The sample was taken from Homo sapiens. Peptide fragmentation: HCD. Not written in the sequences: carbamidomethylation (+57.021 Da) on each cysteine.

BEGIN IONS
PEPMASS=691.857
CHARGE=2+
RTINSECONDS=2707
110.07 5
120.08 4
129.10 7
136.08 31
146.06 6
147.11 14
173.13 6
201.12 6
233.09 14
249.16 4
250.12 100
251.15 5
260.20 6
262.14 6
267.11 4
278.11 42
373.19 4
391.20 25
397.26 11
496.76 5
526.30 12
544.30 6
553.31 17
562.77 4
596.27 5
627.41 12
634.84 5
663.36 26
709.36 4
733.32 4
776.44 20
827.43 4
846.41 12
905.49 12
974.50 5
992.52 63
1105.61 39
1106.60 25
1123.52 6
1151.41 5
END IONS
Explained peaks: 147.11 is y1, 260.20 is y2, 397.26 is y3, 526.30 is y4, 663.36 is y5, 776.44 is y6, 905.49 is y7, 992.52 is y8, 496.76 is y8++, 1105.61 is y9, 553.31 is y9++, 634.84 is y10++, 278.11 is b2, 391.20 is b3, 1123.52 is b9, 129.10 is y1-H2O, 974.50 is y8-H2O, 544.30 is y9-H2O++, 373.19 is b3-H2O, 250.12 is a2, 173.13 is internal LS-CO, 201.12 is internal LS, 251.15 is internal LH, 267.11 is internal HE, 110.07 is imm H, 136.08 is imm Y
Rank 1: NYLSELHEHLK (prob. 99%)
Modifications: none
Theoretical neutral mass: 1381.6990 Da
Matched intensity: 82%
Neutral mass: 1381.699 Da
Stretches of unproven order: none